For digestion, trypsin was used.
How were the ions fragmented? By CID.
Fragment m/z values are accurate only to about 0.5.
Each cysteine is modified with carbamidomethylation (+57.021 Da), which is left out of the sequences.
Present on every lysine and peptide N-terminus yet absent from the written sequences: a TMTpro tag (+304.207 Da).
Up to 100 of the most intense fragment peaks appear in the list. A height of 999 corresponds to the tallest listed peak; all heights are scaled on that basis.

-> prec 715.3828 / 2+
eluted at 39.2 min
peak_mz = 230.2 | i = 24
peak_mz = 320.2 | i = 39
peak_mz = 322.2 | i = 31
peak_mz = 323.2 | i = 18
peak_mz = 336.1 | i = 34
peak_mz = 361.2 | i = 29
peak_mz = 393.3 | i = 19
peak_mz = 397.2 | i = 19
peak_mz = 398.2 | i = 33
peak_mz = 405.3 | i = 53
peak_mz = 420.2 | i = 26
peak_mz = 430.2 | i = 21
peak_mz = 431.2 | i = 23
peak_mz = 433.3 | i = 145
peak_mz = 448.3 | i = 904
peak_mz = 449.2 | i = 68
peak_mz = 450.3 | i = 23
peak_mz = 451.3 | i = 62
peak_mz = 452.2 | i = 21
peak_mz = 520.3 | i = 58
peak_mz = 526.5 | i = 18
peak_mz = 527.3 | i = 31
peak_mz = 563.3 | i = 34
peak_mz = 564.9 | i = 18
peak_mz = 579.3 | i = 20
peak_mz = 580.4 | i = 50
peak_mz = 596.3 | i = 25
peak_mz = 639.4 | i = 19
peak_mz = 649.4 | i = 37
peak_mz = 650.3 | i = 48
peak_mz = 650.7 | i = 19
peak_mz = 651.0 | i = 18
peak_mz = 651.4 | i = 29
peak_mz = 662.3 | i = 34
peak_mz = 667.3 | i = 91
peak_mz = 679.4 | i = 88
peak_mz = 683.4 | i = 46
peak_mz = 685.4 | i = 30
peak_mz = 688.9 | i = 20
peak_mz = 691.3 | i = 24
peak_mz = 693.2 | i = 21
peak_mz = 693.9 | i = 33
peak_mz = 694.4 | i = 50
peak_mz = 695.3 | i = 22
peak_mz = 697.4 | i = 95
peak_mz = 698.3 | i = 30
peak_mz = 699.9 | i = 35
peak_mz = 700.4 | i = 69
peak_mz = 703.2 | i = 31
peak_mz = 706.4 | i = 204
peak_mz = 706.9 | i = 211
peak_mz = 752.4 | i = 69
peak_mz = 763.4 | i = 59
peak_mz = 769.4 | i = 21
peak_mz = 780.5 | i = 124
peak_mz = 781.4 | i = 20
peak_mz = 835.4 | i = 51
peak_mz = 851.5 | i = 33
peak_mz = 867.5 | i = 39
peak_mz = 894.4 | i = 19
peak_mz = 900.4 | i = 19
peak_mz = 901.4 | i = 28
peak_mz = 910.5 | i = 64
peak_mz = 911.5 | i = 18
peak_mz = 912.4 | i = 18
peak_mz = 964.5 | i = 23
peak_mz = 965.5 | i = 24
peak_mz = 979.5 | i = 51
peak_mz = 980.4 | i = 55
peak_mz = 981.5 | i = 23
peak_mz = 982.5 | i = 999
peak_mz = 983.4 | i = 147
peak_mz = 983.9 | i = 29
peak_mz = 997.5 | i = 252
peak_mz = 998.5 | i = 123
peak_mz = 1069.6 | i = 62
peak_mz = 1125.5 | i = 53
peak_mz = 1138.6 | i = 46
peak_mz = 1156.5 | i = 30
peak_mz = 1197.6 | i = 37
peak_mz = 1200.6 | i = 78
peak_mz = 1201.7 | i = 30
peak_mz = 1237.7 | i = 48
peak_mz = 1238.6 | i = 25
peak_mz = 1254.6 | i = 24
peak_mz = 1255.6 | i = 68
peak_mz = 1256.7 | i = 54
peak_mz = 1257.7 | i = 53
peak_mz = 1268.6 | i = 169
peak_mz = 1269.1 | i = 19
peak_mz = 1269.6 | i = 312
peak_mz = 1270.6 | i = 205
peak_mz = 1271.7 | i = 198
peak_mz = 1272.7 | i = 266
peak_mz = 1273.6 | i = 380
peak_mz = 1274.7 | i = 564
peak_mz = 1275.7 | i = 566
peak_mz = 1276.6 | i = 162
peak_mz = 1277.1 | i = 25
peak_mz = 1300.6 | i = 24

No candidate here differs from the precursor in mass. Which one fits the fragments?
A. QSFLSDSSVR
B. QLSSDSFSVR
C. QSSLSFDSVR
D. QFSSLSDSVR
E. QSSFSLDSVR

Candidate A. b and y ions matched to peaks: 16 for A, 7 for B, 8 for C, 11 for D and 8 for E.

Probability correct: 0.99
Assignments: 361.2 [y3], 448.3 [y4], 563.3 [y5], 910.5 [y8], 997.5 [y9], 433.3 [b1], 520.3 [b2], 667.3 [b3], 780.5 [b4], 867.5 [b5], 982.5 [b6], 1069.6 [b7], 1156.5 [b8], 1255.6 [b9], 431.2 [y4-NH3], 979.5 [y9-H2O], 980.4 [y9-NH3], 649.4 [b3-H2O], 964.5 [b6-H2O], 965.5 [b6-NH3], 1138.6 [b8-H2O], 1237.7 [b9-H2O], 405.3 [a1], 639.4 [a3], 752.4 [a4], 706.4 [prec-H2O 2+], 449.2 [y4 iso1], 781.4 [b4 iso1], 911.5 [y8 iso1], 981.5 [y9-NH3 iso1], 983.4 [b6 iso1], 998.5 [y9 iso1], 1256.7 [b9 iso1]